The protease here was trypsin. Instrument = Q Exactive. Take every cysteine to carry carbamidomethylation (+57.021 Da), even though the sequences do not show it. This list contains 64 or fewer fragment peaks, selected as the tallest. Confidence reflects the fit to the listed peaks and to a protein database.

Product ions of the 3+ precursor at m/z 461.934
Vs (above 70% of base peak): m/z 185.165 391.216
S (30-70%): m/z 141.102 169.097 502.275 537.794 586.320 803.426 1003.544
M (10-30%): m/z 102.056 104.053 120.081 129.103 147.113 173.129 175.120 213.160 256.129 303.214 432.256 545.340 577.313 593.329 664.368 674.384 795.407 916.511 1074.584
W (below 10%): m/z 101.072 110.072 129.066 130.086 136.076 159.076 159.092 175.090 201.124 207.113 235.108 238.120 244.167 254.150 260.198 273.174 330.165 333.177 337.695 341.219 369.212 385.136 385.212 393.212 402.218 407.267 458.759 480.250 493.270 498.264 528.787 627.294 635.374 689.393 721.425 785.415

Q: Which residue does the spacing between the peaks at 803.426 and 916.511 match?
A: The separation is 113.085, consistent with leucine or isoleucine (L/I) at residue mass 113.084.

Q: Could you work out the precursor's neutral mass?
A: The neutral mass is 1382.780 Da, from (m/z − 1.00728) × 3.

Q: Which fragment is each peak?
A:
y1 +R	175.12
y2 +K	303.21
y3 +E	432.26
y4 +L	545.34
y4++	273.17
y5 +E	674.38
y5++	337.70
y6 +E	803.43
y6++	402.22
y7 +L	916.51
y7++	458.76
y8 +S	1003.54
y8++	502.28
y9 +A	1074.58
y9++	537.79
y10++ +P	586.32
y10+++	391.22
b2 +LV	213.16
y6-H2O	785.42
y6-H2O++	393.21
y8-H2O++	493.27
y9-H2O++	528.79
y10-H2O++	577.31
a2	185.17
internal PA-CO	141.10
internal AS	159.08
internal PA	169.10
internal SL-CO	173.13
internal SL	201.12
internal PAS-H2O	238.12
internal PAS	256.13
internal SLE	330.17
internal PASL	369.21
internal PASLE	498.26
internal PASLEE	627.29
imm. E	102.06

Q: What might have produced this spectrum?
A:
1) LVPASLEELEKR (0.99)
Probably mixed in: GAMALFGEK (2+, m/z 462.24): b2 129.07, y1 147.11, y3 333.18, y4 480.25, y5 593.33, y6 664.37, y7 795.41